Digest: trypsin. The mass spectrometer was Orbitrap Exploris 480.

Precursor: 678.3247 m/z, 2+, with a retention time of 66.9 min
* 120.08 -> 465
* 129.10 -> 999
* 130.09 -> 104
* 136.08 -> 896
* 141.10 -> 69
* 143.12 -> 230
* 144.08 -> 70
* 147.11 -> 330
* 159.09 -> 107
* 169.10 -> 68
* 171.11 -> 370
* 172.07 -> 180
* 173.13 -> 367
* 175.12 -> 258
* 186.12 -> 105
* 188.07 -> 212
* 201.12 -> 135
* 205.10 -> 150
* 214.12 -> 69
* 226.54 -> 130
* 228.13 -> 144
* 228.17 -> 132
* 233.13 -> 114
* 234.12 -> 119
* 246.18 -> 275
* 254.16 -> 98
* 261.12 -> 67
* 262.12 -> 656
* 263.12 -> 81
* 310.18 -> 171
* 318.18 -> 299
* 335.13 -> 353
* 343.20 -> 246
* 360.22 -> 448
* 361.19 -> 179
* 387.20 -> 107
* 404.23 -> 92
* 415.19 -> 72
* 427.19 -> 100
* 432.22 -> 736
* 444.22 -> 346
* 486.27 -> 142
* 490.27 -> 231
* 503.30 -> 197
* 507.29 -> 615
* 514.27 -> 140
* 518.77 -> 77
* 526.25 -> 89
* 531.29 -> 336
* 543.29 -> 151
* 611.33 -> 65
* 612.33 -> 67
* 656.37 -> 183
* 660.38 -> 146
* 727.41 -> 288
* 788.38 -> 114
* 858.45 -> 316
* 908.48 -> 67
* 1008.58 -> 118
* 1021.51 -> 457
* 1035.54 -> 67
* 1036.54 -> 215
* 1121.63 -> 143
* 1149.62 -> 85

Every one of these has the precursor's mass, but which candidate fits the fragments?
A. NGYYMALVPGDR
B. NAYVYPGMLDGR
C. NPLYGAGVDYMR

NGYYMALVPGDR, choice A. Matching b and y ions: 9 for A, 1 for B and 1 for C.

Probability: 99%
Annotation:
175.12 y1
444.22 y4
543.29 y5
656.37 y6
727.41 y7
858.45 y8
1021.51 y9
172.07 b2
335.13 b3
427.19 y4-NH3
144.08 a2
136.08 immonium Y